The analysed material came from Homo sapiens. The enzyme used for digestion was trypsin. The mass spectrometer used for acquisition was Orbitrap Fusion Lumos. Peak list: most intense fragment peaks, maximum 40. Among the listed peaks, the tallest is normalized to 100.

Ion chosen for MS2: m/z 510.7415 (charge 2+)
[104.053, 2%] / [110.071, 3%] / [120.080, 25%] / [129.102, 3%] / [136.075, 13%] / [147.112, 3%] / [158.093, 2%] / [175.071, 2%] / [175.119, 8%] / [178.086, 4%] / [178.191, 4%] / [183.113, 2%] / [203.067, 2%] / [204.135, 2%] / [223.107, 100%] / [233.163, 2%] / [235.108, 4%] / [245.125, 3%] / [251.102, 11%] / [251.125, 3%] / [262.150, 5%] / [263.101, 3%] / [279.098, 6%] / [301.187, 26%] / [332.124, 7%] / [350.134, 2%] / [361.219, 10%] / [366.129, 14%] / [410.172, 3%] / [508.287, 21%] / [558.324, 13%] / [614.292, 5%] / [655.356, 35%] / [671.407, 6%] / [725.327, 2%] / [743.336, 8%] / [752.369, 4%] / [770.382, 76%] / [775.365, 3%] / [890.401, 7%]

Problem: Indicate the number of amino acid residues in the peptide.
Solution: 8 amino acid residues.

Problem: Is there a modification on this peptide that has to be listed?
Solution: No.

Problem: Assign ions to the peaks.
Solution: 120.08 imm F, 136.08 imm Y, 158.09 y1-NH3, 175.12 y1, 223.11 a2, 235.11 int(DF-CO), 245.13 y2-NH3, 251.10 b2, 262.15 y2, 263.10 int(DF), 279.10 int(YD), 361.22 y3, 366.13 b3, 410.17 int(DFF), 508.29 y4, 655.36 y5, 752.37 y6-H2O, 770.38 y6

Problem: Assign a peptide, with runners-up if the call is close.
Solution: SYDFFVSR (prob. 99%)
Further peaks fit a co-eluting peptide: DSFLGSIPGK/2 at m/z 510.77, with 147.11 y1, 203.07 b2, 204.14 y2, 301.19 y3, 350.13 b3, 558.32 y6, 671.41 y7